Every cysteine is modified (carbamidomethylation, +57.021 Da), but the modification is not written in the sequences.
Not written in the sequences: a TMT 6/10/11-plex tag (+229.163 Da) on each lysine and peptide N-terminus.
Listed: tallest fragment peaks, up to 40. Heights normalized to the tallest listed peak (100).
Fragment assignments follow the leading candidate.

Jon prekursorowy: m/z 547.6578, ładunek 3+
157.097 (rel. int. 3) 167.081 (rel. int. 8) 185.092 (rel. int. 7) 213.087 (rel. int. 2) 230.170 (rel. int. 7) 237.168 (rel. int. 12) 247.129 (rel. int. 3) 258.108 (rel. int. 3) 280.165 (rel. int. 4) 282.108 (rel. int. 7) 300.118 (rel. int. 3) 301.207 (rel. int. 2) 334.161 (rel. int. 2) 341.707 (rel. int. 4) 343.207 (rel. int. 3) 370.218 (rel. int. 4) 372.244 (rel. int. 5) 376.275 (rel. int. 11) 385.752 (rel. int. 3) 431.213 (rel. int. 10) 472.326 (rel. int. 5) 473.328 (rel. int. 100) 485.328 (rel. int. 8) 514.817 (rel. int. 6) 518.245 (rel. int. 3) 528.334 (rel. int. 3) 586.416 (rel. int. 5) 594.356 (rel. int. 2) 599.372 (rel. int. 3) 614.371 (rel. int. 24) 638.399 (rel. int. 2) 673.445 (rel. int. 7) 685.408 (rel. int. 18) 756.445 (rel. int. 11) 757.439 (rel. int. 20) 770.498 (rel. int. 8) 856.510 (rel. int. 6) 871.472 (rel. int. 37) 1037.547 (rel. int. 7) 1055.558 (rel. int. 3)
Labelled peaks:
y2: 473.328
b7: 871.472
b4: 614.371
b5: 685.408
y2^2+: 237.168
b6: 756.445
y1: 376.275
b3: 485.328
int(PS-H2O): 167.081
y5: 770.498
int(PS): 185.092
int(DPS-H2O): 282.108
y4: 673.445
b9-H2O: 1037.547
whole tag: 230.170
y3: 586.416
b2: 372.244
int(PS-CO): 157.097
int(DPS): 300.118
y5^2+: 385.752
b9: 1055.558
int(AAD): 258.108
b1: 301.207
int(DP): 213.087
Candidates, best first:
1. AALEAADPSLPK (prob. 99%)
Formula: C68[13C]8H127N15[15N]2O22
Precursor mass error: -2.1 ppm
Intensity explained: 79%
Bond coverage: 11 of 11
From protein: Diphosphomevalonate decarboxylase (CTHT_0020910, G0S3G3)
Residues the ladder does not order: none

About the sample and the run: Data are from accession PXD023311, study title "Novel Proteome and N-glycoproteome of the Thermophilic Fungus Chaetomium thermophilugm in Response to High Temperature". Species: Thermochaetoides thermophila. Recorded for this sample: strain: CGMCC 3.17990; material: mycelium; medium: CCM medium; time: 3 days growth; temperature: 30, 50 and 55 °C mixed in one TMT set; fraction: 15. Cleavage enzyme: trypsin. MS instrument: Q Exactive Plus | fragmentation: HCD.